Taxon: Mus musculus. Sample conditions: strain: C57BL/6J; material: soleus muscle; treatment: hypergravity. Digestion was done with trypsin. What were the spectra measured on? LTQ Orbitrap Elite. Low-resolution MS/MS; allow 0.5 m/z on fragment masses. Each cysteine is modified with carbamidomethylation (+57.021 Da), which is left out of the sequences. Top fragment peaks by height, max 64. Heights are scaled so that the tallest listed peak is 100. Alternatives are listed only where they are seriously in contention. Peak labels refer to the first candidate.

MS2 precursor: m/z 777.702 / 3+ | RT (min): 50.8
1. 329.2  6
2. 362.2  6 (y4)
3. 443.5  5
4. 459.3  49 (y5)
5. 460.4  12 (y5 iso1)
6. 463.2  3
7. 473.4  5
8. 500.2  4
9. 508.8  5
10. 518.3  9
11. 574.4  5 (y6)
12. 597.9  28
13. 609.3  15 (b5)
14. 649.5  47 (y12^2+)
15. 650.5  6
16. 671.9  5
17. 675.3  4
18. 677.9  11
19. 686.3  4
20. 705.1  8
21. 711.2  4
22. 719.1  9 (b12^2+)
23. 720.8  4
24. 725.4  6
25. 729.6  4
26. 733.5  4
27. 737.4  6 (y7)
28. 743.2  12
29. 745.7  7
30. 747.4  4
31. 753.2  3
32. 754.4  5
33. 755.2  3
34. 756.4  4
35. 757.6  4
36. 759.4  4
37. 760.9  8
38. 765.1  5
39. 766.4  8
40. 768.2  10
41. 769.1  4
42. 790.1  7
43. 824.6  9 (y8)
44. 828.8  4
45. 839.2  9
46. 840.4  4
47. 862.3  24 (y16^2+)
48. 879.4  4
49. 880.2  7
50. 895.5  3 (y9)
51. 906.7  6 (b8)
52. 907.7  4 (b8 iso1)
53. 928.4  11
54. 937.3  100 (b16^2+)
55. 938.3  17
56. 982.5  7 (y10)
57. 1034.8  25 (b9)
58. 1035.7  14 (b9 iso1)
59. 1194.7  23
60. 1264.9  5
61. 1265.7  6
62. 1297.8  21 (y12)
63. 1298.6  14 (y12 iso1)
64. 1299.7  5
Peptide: DIKHDPSLQPW(+31.99)SASYDPGSAK
Confidence: high
Modifications: dioxidation on W11
Elemental formula: C102H151N27O36
Explained intensity: 55%
Backbone bonds with an ion: 10 of 20
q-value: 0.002
Organism: Mus musculus
Observed mass: 2330.084 Da